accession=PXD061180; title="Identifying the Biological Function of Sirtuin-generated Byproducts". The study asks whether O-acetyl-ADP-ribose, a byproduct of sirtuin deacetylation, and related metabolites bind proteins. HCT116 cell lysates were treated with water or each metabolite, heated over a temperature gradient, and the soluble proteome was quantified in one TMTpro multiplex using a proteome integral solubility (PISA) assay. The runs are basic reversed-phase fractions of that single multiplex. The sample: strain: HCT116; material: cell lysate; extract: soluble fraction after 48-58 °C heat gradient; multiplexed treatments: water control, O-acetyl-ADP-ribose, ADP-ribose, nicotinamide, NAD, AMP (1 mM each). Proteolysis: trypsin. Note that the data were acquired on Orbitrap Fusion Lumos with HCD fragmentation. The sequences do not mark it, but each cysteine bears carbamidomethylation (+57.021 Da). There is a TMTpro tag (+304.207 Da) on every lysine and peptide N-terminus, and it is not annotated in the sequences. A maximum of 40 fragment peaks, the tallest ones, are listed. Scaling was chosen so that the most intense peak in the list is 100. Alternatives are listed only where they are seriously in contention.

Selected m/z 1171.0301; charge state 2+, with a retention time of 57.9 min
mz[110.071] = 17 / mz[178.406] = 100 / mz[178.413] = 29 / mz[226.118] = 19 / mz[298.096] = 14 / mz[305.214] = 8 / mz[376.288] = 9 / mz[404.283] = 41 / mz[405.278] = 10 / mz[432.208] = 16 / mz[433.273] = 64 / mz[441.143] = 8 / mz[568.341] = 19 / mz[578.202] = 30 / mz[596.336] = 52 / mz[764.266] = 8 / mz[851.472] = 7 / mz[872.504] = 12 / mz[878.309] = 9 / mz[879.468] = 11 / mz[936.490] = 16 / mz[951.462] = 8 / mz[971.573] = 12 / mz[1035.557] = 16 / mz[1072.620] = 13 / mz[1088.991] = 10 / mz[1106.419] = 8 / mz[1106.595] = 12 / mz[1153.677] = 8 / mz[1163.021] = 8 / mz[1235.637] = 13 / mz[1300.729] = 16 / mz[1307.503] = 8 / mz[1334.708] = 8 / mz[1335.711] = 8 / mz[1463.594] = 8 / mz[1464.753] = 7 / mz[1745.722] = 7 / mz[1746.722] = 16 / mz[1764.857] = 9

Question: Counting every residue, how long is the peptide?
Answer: 17 amino acid residues.

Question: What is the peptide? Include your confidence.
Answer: QYPWGVAEVENGEHCDF
Confidence in the match: secure
Close rivals: none

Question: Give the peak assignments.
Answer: 433.273 [b1] | 596.336 [b2] | 578.202 [y4] | 568.341 [a2] | 110.071 [H immonium] | 936.490 [b5] | 1035.557 [b6] | 298.096 [int HC] | 1235.637 [b8] | 1106.595 [b7] | 879.468 [b4] | 405.278 [a1] | 878.309 [y7] | 305.214 [intact tag] | 441.143 [y3] | 1106.419 [y9] | 764.266 [y6] | 1335.711 [b9 13C] | 1334.708 [b9] | 1745.722 [y15] | 851.472 [a4]

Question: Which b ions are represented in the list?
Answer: b1, b2, b4, b5, b6, b7, b8 and b9.

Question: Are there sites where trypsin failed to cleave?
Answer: It has none.

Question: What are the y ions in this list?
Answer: y3, y4, y6, y7, y9 and y15.